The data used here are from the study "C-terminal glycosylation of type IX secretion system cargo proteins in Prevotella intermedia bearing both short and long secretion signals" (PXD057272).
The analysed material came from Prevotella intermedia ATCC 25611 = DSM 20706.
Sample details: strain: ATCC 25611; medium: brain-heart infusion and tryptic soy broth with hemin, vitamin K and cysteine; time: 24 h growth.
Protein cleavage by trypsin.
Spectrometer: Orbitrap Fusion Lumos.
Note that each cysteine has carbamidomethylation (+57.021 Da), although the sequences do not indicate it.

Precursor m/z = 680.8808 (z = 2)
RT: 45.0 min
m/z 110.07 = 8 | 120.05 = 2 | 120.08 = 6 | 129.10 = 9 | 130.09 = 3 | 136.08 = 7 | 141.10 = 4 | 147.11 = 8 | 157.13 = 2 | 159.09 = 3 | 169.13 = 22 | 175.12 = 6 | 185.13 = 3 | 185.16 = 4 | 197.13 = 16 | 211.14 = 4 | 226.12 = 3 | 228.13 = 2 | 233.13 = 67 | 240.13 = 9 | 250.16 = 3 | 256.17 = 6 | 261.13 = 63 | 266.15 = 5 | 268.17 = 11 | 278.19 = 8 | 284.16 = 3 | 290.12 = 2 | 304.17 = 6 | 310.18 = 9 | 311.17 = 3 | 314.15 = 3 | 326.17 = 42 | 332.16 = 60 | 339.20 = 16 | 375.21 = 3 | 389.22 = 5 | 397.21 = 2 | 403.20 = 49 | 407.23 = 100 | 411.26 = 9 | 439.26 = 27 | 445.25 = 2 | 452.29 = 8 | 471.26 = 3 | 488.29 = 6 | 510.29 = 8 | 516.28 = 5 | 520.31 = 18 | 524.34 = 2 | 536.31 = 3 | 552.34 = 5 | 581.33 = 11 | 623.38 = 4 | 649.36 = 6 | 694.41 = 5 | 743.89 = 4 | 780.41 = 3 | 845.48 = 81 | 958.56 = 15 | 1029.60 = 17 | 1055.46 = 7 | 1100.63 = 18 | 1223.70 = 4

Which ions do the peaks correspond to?
y3 407.23
y7 845.48
a2 233.13
b2 261.13
b3 332.16
b4 403.20
int PVE 326.17
int IPVE 439.26
y4 520.31
y10 1100.63
y9 1029.60
b2-CH4SO 197.13
b4-CH4SO 339.20
y8 958.56
b3-CH4SO 268.17
y2 310.18
y1-H2O 129.10
y1 147.11
b5-CH4SO 452.29
imm Y 136.08
a3 304.17
a5 488.29
y5 649.36
int LAA 256.17
b5 516.28
y3-H2O 389.22
int IP 211.14
int PVEIP 536.31
b3-H2O 314.15
y1-NH3 130.09
a4 375.21
int LA 185.13
int LA-CO 157.13
a1 120.05

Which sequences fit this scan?
M[Oxidation]LAAIPVEIPYK (prob. 0.99)

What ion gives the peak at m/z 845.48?
The ion observed at m/z 845.48 is y7. It represents the last 7 residues (PVEIPYK), charge 1+.

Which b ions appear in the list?
b2, b3, b4 and b5.

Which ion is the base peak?
That peak, m/z 407.23, is y3: the last 3 residues (PYK), charge 1+.

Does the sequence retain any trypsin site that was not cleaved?
Missed cleavages: none.